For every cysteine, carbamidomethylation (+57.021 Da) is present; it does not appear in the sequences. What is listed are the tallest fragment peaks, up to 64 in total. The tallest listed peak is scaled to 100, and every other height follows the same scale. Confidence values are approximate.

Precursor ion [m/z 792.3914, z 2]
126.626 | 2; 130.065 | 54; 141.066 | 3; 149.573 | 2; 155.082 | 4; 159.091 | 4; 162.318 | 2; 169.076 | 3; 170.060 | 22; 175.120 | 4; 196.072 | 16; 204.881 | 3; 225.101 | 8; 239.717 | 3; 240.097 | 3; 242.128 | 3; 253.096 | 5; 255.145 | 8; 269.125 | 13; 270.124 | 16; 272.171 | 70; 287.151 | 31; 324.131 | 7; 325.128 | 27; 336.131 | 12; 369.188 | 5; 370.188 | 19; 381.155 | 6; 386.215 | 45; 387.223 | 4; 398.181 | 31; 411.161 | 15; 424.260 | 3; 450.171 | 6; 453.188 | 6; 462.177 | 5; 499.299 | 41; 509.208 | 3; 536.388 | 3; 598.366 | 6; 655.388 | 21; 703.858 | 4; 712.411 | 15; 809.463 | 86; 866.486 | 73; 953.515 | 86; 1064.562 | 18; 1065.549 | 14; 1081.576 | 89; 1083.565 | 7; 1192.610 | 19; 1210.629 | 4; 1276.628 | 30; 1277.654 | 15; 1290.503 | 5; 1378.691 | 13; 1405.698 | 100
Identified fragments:
175.120	y1
272.171	y2
386.215	y3
499.299	y4
598.366	y5
655.388	y6
712.411	y7
809.463	y8
866.486	y9
462.177	b3
255.145	y2-NH3
369.188	y3-NH3
270.124	b2-CH4SO
398.181	b3-CH4SO
269.125	int GPGG
159.091	imm. W
Possible peptides:
#1 M[Oxidation]WQQQGPGGVINPR, probability 98%
Modified residues: oxidation on M1
Molecular formula: C68H106N22O20S
Theoretical neutral mass: 1582.7674 Da
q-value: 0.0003
Protein match: Hof family outer membrane protein (hofC, A0A377RPG1)
Position in protein: 130-143

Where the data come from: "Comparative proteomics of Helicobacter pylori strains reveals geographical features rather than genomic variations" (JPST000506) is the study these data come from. Proteins were subjected to digestion with trypsin.